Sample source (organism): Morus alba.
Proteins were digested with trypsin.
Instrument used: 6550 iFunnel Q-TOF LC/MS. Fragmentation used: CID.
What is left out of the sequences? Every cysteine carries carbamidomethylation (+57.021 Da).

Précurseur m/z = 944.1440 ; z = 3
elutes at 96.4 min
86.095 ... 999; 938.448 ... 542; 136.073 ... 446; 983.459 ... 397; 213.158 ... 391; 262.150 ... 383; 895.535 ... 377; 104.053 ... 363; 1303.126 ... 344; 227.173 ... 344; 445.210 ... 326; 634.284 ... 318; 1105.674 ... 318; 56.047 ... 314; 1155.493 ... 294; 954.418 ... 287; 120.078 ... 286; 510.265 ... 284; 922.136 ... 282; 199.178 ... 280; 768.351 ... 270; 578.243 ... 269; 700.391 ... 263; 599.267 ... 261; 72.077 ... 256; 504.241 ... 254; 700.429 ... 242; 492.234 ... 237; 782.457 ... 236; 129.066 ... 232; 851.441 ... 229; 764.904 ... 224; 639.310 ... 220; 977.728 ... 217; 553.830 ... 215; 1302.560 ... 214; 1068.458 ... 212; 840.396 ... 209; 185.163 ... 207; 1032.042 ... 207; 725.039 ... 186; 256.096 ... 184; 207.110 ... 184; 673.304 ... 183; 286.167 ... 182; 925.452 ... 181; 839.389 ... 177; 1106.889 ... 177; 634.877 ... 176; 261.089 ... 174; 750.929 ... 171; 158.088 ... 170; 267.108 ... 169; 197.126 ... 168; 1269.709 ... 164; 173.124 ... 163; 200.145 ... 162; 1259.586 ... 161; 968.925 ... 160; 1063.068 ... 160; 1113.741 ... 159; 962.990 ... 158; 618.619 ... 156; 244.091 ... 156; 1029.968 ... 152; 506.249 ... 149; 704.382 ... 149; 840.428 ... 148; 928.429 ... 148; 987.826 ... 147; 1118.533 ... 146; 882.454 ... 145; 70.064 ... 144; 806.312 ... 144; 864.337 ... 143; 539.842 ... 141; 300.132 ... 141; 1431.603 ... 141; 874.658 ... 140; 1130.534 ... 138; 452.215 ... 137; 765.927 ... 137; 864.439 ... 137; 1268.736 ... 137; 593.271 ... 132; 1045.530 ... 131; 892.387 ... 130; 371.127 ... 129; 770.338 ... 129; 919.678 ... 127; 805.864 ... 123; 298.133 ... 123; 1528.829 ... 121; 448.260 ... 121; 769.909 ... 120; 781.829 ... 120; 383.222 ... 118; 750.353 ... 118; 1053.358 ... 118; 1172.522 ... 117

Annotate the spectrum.
262.150  y2 +SR
510.265  y4 +TF
639.310  y5 +E
768.351  y6 +E
839.389  y7 +A
954.418  y8 +D
1068.458  y9 +N
1155.493  y10 +S
578.243  y10²⁺
1302.560  y11 +F
1431.603  y12 +E
781.829  y13²⁺ +M
213.158  b2 +LV
782.457  b7
895.535  b8 +L
1105.674  b10 +PI
1268.736  b11 +Y
634.877  b11²⁺
700.391  b12²⁺ +M
1528.829  b13 +E
764.904  b13²⁺
750.353  y6-H2O
185.163  a2
938.448  p-NH3³⁺
70.064  imm(P)
86.095  imm(L/I)
104.053  imm(M)
120.078  imm(F)
136.073  imm(Y)

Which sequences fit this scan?
LVLYHGVLPIYMEFSNDAEETFSR, fairly high